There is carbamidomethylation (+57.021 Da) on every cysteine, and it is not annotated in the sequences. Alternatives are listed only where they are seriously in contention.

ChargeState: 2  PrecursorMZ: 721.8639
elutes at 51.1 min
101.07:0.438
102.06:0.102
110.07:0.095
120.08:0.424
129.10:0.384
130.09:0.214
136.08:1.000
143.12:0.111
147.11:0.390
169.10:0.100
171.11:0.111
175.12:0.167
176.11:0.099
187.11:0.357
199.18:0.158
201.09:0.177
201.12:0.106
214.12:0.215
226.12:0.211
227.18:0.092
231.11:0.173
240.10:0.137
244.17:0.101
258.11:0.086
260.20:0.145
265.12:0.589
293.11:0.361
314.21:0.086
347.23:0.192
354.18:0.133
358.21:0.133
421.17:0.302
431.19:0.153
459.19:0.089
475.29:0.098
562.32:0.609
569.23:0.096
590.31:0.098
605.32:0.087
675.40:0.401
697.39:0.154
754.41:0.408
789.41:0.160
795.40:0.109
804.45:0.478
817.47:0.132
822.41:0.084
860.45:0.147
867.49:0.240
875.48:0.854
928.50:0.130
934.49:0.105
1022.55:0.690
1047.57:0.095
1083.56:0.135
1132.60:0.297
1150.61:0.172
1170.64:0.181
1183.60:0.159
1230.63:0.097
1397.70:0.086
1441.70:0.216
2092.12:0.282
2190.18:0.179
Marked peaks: y1 147.11, y2 260.20, y3 347.23, y4 475.29, y5 562.32, y6 675.40, y7 804.45, y8 875.48, y9 1022.55, y10 1150.61, b2 293.11, b3 421.17, y1-H2O 129.10, y1-NH3 130.09, y10-H2O 1132.60, a2 265.12, int. AE 201.09, int. IS 201.12, int. EQ-H2O 240.10, int. EQ 258.11, imm. Q 101.07, imm. E 102.06, imm. F 120.08, imm. Y 136.08
Call: YEQFAEISQSLK, very high
Modified residues: none | Molecular formula: C65H99N15O22 | Error: +3.0 ppm | Backbone bonds with an ion: 10 of 11

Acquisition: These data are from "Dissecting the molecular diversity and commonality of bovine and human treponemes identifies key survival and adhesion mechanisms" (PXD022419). Conditions of this sample: organism: Treponema phagedenis; material: cell pellet. Protein digestion was performed with trypsin. What were the spectra measured on? Q Exactive.